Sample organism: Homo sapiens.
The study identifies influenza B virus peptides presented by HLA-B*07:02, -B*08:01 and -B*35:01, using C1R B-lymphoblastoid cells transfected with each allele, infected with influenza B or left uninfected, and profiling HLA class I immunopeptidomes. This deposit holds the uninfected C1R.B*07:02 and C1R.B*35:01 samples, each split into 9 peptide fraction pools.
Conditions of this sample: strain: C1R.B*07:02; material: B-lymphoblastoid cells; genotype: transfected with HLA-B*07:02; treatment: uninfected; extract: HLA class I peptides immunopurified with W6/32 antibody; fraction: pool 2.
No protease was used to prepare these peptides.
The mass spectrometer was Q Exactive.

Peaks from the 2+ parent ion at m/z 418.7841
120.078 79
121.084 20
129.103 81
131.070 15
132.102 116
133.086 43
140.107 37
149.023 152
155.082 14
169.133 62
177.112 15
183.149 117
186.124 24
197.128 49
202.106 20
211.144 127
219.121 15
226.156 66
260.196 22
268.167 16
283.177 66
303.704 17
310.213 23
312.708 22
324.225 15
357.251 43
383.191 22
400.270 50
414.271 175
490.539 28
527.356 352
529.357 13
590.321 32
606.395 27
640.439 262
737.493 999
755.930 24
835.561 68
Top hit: VPLIGPKL
ID confidence: near certain
Molecular formula: C41H73N9O9; Bonds covered: 7 of 7; From protein: Saccharopine dehydrogenase-like oxidoreductase (SCCPDH, Q8NBX0); Location: 222-229; Organism: Homo sapiens; Observed mass: 835.554 Da; Order not shown by the fragments: none
Peak annotations:
| m/z | ion |
|---|---|
| 132.102 | y1 |
| 155.082 | GP internal |
| 169.133 | a2 |
| 183.149 | PL-CO internal |
| 197.128 | b2 |
| 211.144 | PL internal |
| 226.156 | PK internal |
| 260.196 | y2 |
| 268.167 | IGP internal |
| 283.177 | GPK internal |
| 310.213 | b3 |
| 357.251 | y3 |
| 414.271 | y4 |
| 527.356 | y5 |
| 606.395 | PLIGPK internal |
| 640.439 | y6 |
| 737.493 | y7 |